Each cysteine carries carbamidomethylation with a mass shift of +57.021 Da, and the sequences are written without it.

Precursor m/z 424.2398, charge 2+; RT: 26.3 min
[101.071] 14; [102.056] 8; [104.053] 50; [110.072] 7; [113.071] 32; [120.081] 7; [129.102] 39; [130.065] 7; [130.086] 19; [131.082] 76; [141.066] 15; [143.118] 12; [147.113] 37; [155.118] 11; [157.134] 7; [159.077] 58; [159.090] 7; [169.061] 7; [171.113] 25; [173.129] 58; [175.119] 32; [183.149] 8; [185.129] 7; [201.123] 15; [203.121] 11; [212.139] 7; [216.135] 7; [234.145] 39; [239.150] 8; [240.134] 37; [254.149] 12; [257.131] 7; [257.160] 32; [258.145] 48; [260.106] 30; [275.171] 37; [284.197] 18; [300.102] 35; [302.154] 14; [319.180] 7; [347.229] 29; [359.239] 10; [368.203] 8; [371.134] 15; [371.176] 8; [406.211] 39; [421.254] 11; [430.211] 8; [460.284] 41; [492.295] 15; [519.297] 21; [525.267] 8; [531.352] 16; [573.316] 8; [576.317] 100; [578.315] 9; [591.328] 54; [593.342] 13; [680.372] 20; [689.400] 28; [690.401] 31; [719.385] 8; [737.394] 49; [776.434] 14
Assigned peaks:
y5: 576.317
a2: 131.082
b2: 159.077
imm M: 104.053
y2-NH3: 258.145
y3: 406.211
y1-H2O: 129.102
y1: 147.113
y2: 275.171
y2-H2O: 257.160
y6: 689.400
y4: 519.297
y1-NH3: 130.086
int LGL: 284.197
b2-H2O: 141.066
imm Q: 101.071
int GLM: 302.154
y7: 776.434
b3-H2O: 254.149
int GLMQ: 430.211
Likeliest peptide: ASLGLMQK [99%]
Modifications: none; Error: +2.0 ppm; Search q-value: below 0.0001; Order taken from the database: none

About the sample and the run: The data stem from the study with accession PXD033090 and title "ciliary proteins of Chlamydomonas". The sample under study is from Chlamydomonas reinhardtii. Conditions of this sample: strain: 21gr (CC-1690, mt+); genotype: wild type; material: cilia. Digestion: trypsin. Fragmentation: HCD; instrument: Q Exactive HF.